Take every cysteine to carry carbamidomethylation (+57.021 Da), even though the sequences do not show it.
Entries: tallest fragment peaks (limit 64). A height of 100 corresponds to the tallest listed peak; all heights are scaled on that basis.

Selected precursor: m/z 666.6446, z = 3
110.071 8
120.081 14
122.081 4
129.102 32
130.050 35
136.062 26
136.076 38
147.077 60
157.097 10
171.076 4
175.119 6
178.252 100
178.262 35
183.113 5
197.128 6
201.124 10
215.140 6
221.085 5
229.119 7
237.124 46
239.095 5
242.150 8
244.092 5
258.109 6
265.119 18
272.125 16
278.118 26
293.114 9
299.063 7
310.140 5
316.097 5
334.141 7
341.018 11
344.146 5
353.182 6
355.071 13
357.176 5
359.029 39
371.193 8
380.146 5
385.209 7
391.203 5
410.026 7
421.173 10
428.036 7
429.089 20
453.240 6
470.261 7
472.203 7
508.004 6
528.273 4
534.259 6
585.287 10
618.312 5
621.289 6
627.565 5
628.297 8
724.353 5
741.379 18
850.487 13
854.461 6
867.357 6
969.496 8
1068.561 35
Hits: {"GVDLDQLLDMSYEQLMQ": "99%"}
Modifications: none; Molecular formula: C85H136N20O31S2; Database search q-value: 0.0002; Observed mass: 1996.912 Da; Cleavage: one end was not made by the enzyme; Stretches of unproven order: G1-V2, D5-Q6, M10-Q14
Peak labels: 147.077 (y1), 136.076 (imm. Y), 130.050 (y1-NH3), 129.102 (a2), 278.118 (y2), 741.379 (b7), 272.125 (b3), 421.173 (internal YEQ), 157.097 (b2), 969.496 (b9), 371.193 (internal EQL), 628.297 (b6), 385.209 (b4), 472.203 (internal DLDQ), 470.261 (internal LDQL), 353.182 (internal EQL-H2O), 854.461 (b8), 534.259 (internal YEQL), 357.176 (internal LDQ), 391.203 (y3), 344.146 (internal DLD), 380.146 (internal SYE), 724.353 (b7-NH3)

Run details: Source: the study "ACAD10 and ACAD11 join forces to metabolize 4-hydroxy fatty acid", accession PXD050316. The specimen is from Homo sapiens. Recorded for this sample: material: cell lysate affinity pull-down; extract: anti-HA pull-down. Digest: trypsin. Peptides were fragmented with HCD and the spectra were recorded on Orbitrap Fusion Lumos.